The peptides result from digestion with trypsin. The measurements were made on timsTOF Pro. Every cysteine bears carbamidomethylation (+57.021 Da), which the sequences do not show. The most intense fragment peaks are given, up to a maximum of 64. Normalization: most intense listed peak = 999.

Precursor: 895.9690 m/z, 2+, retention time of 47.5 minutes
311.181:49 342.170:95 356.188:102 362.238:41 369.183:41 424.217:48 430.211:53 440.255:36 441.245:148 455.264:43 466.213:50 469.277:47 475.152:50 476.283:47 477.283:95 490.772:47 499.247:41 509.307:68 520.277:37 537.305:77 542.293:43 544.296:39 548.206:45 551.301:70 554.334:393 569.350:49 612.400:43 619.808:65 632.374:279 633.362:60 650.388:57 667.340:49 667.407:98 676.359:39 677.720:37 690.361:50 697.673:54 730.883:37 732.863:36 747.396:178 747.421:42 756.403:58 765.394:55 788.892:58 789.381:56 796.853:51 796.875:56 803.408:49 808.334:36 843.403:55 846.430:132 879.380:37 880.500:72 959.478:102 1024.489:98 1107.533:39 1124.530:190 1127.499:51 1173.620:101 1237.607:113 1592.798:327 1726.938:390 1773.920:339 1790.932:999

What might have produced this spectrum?
VVNQLLTEM(ox)DGVNSKK
Estimated probability: 0.99

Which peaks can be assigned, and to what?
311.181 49 unassigned
342.170 95 unassigned
356.188 102 unassigned
362.238 41 y3
369.183 41 unassigned
424.217 48 b4-NH3
430.211 53 unassigned
440.255 36 unassigned
441.245 148 b4
455.264 43 int(VNQL)
466.213 50 unassigned
469.277 47 int(NQLL)
475.152 50 unassigned
476.283 47 y4
477.283 95 unassigned
490.772 47 unassigned
499.247 41 unassigned
509.307 68 unassigned
520.277 37 unassigned
537.305 77 b5-NH3
542.293 43 unassigned
544.296 39 unassigned
548.206 45 unassigned
551.301 70 unassigned
554.334 393 b5
569.350 49 unassigned
612.400 43 unassigned
619.808 65 unassigned
632.374 279 y6
633.362 60 unassigned
650.388 57 b6-NH3
667.340 49 y12-NH3^2
667.407 98 b6
676.359 39 unassigned
677.720 37 unassigned
690.361 50 unassigned
697.673 54 unassigned
730.883 37 y13-H2O^2
732.863 36 unassigned
747.396 178 y7
747.421 42 unassigned
756.403 58 unassigned
765.394 55 unassigned
788.892 58 unassigned
789.381 56 unassigned
796.853 51 unassigned
796.875 56 unassigned
803.408 49 unassigned
808.334 36 unassigned
843.403 55 unassigned
846.430 132 y15^2
879.380 37 unassigned
880.500 72 unassigned
959.478 102 y9-CH4SO
1024.489 98 unassigned
1107.533 39 unassigned
1124.530 190 y10
1127.499 51 unassigned
1173.620 101 unassigned
1237.607 113 y11
1592.798 327 y14
1726.938 390 unassigned
1773.920 339 unassigned
1790.932 999 p

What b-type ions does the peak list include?
b4, b5 and b6.

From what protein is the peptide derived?
Cell division cycle protein 48 (cdc48, Q9P3A7), residues 619 to 634.

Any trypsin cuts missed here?
The count is 1, after K15.